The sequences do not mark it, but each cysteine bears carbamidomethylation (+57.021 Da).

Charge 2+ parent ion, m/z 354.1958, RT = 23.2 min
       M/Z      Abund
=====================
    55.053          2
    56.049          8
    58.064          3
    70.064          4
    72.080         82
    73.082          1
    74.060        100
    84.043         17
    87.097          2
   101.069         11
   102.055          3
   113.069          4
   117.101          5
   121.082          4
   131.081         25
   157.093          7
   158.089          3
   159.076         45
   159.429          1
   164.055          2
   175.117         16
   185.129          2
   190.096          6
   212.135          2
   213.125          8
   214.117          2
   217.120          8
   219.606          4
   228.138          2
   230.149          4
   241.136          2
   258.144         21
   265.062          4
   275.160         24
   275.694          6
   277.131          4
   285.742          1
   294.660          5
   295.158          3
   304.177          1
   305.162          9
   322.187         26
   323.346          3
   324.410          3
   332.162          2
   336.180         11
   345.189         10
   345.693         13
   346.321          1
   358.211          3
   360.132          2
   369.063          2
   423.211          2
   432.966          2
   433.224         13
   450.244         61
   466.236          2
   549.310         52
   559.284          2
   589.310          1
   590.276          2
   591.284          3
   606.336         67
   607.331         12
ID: TGGGLFR
Assignment confidence: 0.95
Modified residues: none | Molecular formula: C31H50N10O9 | Theoretical neutral mass: 706.3762 Da | Precursor error: +1.2 ppm | Share of listed intensity explained: 50% | Bond coverage: 4 of 6
Peak annotations: y1 at 175.117, y2 at 322.187, y5 at 549.310, y5++ at 275.160, y6 at 606.336, b2 at 159.076, y1-NH3 at 158.089, y2-H2O at 304.177, y2-NH3 at 305.162, y6-NH3 at 589.310, y6-NH3++ at 295.158, a1 at 74.060, a2 at 131.081, precursor-H2O++ at 345.189

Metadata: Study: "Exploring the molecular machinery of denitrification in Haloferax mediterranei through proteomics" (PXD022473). Species sampled: Haloferax mediterranei ATCC 33500. Membrane pellet solubilised with Triton X-100, enriched by DEAE-Sepharose then Q-Sepharose; TCA precipitation, reduction, alkylation, trypsin in-solution digestion, C18 desalting; Agilent 1290 LC with AdvanceBio peptide mapping column, 6550 QTOF, positive ESI, Auto MS/MS top 20. Conditions of this sample: strain: R-4 (ATCC 33500); material: membrane fraction (detergent micelles); genotype: wild type; treatment: anaerobic with 50 mM nitrate (denitrifying); time: 6 days anaerobic incubation; medium: 20% salt water with 0.5% yeast extract; extract: Triton X-100 solubilised membrane proteins; method: reversed-phase peptide LC, positive ESI QTOF, Auto MS/MS. The peptides come from proteins digested with trypsin. The method of fragmentation was CID.